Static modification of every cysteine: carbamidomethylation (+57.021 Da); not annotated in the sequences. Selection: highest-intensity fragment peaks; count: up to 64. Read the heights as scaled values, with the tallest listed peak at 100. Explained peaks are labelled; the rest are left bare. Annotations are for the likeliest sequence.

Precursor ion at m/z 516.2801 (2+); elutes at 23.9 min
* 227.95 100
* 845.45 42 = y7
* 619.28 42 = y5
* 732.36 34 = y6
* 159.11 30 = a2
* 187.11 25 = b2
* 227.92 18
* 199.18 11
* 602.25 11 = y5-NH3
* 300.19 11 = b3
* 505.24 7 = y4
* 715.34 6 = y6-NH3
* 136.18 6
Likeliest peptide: SVLLNNSER - 99%
Monoisotopic mass: 1030.5407 Da
Intensity explained: 61%
Backbone bonds with an ion: 4 of 8
Order not fixed by the main ion series: S1-V2, N6-R9

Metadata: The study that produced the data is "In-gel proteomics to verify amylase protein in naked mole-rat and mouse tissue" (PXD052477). Species listed for the study: Mus musculus and Heterocephalus glaber. Recorded for this sample: extract: in-gel tryptic digest. The peptides come from proteins digested with trypsin. How were the spectra acquired? On Orbitrap Exploris 480, using HCD.